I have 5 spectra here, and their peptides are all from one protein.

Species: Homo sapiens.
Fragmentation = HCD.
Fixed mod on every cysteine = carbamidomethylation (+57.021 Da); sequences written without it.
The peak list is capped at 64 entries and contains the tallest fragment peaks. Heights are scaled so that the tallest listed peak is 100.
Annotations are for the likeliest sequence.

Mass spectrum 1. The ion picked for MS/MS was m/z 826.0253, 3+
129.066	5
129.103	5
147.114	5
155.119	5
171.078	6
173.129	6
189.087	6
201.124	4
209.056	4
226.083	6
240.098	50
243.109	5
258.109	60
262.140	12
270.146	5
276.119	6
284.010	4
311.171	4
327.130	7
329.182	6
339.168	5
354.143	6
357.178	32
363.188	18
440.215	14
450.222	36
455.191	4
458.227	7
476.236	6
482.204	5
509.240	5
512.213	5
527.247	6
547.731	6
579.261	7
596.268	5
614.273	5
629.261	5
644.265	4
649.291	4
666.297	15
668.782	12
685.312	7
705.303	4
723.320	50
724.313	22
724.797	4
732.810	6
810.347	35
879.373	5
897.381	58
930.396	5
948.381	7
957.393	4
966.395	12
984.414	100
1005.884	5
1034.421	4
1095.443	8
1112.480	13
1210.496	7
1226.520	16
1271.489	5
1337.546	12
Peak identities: 147.114: y1+ +K, 262.140: y2+ +D, 363.188: y3+ +T, 450.222: y4+ +S, 579.261: y5+ +E, 666.297: y6+ +S, 723.320: y7+ +G, 810.347: y8+ +S, 897.381: y9+ +S, 984.414: y10+ +S, 1112.480: y11+ +Q, 1226.520: y12+ +N, 957.393: y19++, 276.119: b3+ +SST, 476.236: b5+ +VT, 129.103: y1-H2O+, 705.303: y7-H2O+, 879.373: y9-H2O+, 966.395: y10-H2O+, 1095.443: y11-NH3+, 547.731: y11-H2O++, 1337.546: y13-NH3+, 668.782: y13-H2O++, 732.810: y14-H2O++, 258.109: b3-H2O+, 357.178: b4-H2O+, 458.227: b5-H2O+, 129.066: int. AG, 171.078: int. ST-H2O, 173.129: int. TV-CO, 189.087: int. ST, 201.124: int. TV, 243.109: int. QN
Leading candidate: SSTVTSSAGSEQQNQSSSGSESTDK [99%]

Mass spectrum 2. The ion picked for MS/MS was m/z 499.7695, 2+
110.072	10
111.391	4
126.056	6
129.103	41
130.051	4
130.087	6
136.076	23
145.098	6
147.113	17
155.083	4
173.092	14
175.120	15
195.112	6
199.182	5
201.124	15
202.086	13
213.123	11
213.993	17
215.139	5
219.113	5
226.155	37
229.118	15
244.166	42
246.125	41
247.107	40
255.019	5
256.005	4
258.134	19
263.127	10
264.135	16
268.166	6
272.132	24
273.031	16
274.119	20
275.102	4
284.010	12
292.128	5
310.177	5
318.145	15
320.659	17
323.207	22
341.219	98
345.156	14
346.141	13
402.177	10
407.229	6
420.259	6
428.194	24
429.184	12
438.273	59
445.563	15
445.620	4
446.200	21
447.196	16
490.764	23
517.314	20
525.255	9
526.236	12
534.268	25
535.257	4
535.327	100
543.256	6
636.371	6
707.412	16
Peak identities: 147.113: y1+ +K, 244.166: y2+ +P, 341.219: y3+ +P, 438.273: y4+ +P, 535.327: y5+ +P, 268.166: y5++, 636.371: y6+ +T, 707.412: y7+ +A, 292.128: b2+ +QY, 129.103: y1-H2O+, 130.087: y1-NH3+, 226.155: y2-H2O+, 323.207: y3-H2O+, 420.259: y4-H2O+, 310.177: y6-NH3++, 274.119: b2-H2O+, 275.102: b2-NH3+, 345.156: b3-H2O+, 346.141: b3-NH3+, 446.200: b4-H2O+, 543.256: b5-H2O+, 264.135: a2+, 490.764: prec-H2O++, 145.098: int. AT-CO, 155.083: int. AT-H2O, 173.092: int. AT, 195.112: int. PP, 136.076: imm Y
Leading candidate: QYATPPPPK [99%]

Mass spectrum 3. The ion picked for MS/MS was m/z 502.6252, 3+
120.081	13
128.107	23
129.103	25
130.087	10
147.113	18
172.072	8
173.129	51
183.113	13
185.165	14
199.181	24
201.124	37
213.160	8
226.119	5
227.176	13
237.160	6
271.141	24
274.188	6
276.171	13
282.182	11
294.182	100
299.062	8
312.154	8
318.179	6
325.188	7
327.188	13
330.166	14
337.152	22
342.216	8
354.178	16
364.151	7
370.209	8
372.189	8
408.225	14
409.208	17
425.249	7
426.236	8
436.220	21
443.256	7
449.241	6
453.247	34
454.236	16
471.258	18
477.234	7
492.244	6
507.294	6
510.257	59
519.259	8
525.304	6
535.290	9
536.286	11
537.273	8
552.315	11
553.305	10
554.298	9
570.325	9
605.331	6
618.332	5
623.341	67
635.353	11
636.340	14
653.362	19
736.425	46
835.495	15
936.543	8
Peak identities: 147.113: y1+ +K, 294.182: y2+ +F, 409.208: y3+ +D, 510.257: y4+ +T, 623.341: y5+ +I, 736.425: y6+ +I, 835.495: y7+ +V, 936.543: y8+ +T, 201.124: b2+ +VT, 471.258: b5+ +VGN, 570.325: b6+ +V, 129.103: y1-H2O+, 130.087: y1-NH3+, 276.171: y2-H2O+, 492.244: y4-H2O+, 605.331: y5-H2O+, 183.113: b2-H2O+, 282.182: b3-H2O+, 453.247: b5-H2O+, 454.236: b5-NH3+, 552.315: b6-H2O+, 553.305: b6-NH3+, 173.129: a2+, 172.072: int. GN, 185.165: int. VI-CO, 199.181: int. II-CO, 213.160: int. VI, 227.176: int. II, 271.141: int. VGN, 312.154: int. ITD-H2O, 330.166: int. ITD, 364.151: int. TDF, 370.209: int. VGNV, 372.189: int. TVGN, 477.234: int. ITDF, 120.081: imm F
Leading candidate: VTVGNVTVIITDFK [99%]

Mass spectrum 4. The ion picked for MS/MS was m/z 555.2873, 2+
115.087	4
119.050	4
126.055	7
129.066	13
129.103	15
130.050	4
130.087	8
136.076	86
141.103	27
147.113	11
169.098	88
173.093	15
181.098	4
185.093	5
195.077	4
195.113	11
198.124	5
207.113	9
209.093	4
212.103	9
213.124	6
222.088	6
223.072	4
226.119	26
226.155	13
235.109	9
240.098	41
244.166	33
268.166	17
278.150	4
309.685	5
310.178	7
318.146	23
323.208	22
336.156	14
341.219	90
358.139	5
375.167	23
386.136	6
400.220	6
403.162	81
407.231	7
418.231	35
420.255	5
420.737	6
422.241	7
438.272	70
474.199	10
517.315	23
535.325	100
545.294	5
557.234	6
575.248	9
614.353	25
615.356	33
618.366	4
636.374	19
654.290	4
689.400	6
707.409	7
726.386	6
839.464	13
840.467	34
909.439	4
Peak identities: 147.113: y1+ +K, 244.166: y2+ +P, 341.219: y3+ +P, 438.272: y4+ +P, 535.325: y5+ +P, 268.166: y5++, 636.374: y6+ +T, 707.409: y7+ +A, 240.098: b2+ +[-17.0265]-QQ, 403.162: b3+ +Y, 474.199: b4+ +A, 575.248: b5+ +T, 129.103: y1-H2O+, 130.087: y1-NH3+, 226.155: y2-H2O+, 323.208: y3-H2O+, 618.366: y6-H2O+, 309.685: y6-H2O++, 310.178: y6-NH3++, 689.400: y7-H2O+, 222.088: b2-H2O+, 223.072: b2-NH3+, 386.136: b3-NH3+, 557.234: b5-H2O+, 654.290: b6-H2O+, 212.103: a2+, 375.167: a3+, 173.093: int. AT, 195.113: int. PP, 207.113: int. YA-CO, 235.109: int. YA, 318.146: int. YAT-H2O, 336.156: int. YAT, 136.076: imm Y
Leading candidate: [-17.0265]-QQYATPPPPK [99%]

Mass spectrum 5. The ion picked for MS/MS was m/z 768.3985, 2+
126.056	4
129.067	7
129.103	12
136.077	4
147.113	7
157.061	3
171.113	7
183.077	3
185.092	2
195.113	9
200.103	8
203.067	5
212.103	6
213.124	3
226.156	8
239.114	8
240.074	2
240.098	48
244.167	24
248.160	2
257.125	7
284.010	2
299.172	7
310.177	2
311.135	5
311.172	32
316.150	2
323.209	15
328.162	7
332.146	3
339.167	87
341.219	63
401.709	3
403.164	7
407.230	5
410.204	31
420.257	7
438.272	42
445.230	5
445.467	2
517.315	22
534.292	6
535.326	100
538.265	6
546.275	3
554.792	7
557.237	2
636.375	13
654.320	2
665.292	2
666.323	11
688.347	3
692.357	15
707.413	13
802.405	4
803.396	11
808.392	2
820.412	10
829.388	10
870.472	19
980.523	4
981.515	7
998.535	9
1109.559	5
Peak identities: 147.113: y1+ +K, 244.167: y2+ +P, 341.219: y3+ +P, 438.272: y4+ +P, 535.326: y5+ +P, 636.375: y6+ +T, 707.413: y7+ +A, 870.472: y8+ +Y, 998.535: y9+ +Q, 240.098: b2+ +[-17.0265]-QQ, 339.167: b3+ +V, 410.204: b4+ +A, 538.265: b5+ +Q, 666.323: b6+ +Q, 829.388: b7+ +Y, 129.103: y1-H2O+, 226.156: y2-H2O+, 323.209: y3-H2O+, 980.523: y9-H2O+, 981.515: y9-NH3+, 1109.559: y10-NH3+, 554.792: y10-H2O++, 212.103: a2+, 311.172: a3+, 171.113: int. VA, 195.113: int. PP, 200.103: int. AQ, 257.125: int. QQ, 299.172: int. QVA, 328.162: int. AQQ, 136.077: imm Y
Leading candidate: [-17.0265]-QQVAQQYATPPPPK [99%]

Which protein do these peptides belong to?
RING1 and YY1-binding protein (RYBP, Q8N488).

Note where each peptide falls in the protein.
QQVAQQYATPPPPK (64-77), QQYATPPPPK (68-77), QYATPPPPK (69-77), VTVGNVTVIITDFK (161-174), SSTVTSSAGSEQQNQSSSGSESTDK (184-208).

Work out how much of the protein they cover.
They cover 53 of 228 residues (23%).